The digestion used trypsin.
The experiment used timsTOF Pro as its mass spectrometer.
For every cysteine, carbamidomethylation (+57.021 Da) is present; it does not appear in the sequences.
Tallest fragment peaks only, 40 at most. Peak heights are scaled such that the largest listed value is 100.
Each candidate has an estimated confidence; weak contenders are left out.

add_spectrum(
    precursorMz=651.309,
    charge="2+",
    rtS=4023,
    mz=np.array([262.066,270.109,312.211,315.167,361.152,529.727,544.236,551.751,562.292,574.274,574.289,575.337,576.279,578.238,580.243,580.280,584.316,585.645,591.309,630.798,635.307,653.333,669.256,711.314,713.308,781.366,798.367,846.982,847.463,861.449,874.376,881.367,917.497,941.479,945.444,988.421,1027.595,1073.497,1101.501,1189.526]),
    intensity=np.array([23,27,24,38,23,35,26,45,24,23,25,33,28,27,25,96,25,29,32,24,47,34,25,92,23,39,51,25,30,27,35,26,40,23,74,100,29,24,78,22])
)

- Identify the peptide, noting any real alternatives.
  ISLNYMFGNDK
Chance of being right: 0.99

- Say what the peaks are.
  988.421,y(8)
580.280,y(5)
711.314,y(6)
1101.501,y(9)
315.167,SLN internal
874.376,y(7)
591.309,b(5)
574.289,b(5)-NH3

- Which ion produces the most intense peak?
  The ion y(8) accounts for m/z 988.421: the last 8 residues (NYMFGNDK), charge 1+.

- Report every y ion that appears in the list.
  y5, y6, y7, y8 and y9.

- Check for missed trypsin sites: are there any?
  Zero.